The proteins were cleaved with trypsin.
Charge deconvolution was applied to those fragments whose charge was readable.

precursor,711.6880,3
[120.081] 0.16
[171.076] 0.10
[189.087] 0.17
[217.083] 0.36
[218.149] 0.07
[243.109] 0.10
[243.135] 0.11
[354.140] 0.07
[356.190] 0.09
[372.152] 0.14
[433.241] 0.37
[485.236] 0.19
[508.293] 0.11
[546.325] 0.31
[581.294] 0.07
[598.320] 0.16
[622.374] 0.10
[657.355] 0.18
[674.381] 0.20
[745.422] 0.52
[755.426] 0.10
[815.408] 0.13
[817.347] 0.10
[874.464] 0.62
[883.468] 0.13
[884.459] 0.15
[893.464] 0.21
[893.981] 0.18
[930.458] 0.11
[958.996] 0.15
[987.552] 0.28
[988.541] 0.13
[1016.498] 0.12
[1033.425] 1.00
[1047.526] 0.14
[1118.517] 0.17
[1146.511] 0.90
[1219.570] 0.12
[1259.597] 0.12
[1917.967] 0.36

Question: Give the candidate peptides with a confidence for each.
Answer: TN(+0.98)MEDDRVAILEAQLSQAK
Confidence in the match: 98%

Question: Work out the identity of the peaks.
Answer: a2 (189.087), b2 (217.083), y2 (218.149), internal LE (243.135), y4 (433.241), y5 (546.325), y6-NH3 (657.355), y6 (674.381), y7 (745.422), y8 (874.464), y16-H2O²⁺ (884.459), y16²⁺ (893.464), y17²⁺ (958.996), y9 (987.552), y18²⁺ (1016.498), b9 (1033.425), a10 (1118.517), b10 (1146.511), b11 (1259.597)

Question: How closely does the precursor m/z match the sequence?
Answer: The computed m/z is 711.6879; the error is therefore +0.1 ppm.

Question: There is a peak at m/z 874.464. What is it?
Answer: The signal at m/z 874.464 is annotated y8: the last 8 residues (EAQLSQAK), charge 1+.

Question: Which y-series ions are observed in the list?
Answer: y2, y4, y5, y6, y7, y8, y9, y16, y17 and y18.

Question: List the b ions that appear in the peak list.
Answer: b2, b9, b10 and b11.